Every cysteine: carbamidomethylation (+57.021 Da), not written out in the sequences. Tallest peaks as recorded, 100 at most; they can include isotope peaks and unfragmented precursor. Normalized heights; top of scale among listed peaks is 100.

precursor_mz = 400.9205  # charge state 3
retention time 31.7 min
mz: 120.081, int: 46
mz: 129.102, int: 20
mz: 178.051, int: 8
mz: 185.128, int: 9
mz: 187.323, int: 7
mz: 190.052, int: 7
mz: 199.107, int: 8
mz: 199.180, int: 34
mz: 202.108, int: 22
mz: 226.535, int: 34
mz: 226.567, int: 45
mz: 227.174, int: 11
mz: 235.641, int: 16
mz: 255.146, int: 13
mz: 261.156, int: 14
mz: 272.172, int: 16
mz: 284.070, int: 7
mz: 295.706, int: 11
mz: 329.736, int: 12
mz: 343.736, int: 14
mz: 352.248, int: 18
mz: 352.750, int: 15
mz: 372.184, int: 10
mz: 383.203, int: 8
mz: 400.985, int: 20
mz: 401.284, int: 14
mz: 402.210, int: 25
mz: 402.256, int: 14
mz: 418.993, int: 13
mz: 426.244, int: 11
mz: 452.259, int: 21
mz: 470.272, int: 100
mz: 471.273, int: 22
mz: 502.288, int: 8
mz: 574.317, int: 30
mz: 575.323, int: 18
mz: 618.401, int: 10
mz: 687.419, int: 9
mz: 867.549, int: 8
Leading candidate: KKLTFLPTPR
Estimated confidence: strong
Could also be: n/a
Mods: none
Molecular formula: C57H97N15O13
Error: +0.5 ppm
Bond coverage: 4 of 9
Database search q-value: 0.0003
Protein match: Type I pullulanase (pulA, A0A7V4KEW2)
Measured neutral mass: 1199.740 Da
Residues the ladder does not order: L3-F5, P7-T8, P9-R10
Peak annotations: imm. F 120.081 | b2++ 129.102 | int PT 199.107 | y4++ 235.641 | y2-NH3 255.146 | y2 272.172 | y4-H2O 452.259 | y4 470.272 | y4 M+1 471.273 | b5 618.401

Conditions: Proteins extracted by bead-beating, short SDS-PAGE migration, single band excised, cysteines alkylated, trypsin digestion; peptides analysed on Orbitrap Exploris 480 in data-dependent mode; spectral counting. Sample conditions: organism: Fervidobacterium sp; strain: DSM 21710; genome: CP126500. Proteins were digested with trypsin. Acquired on Orbitrap Exploris 480.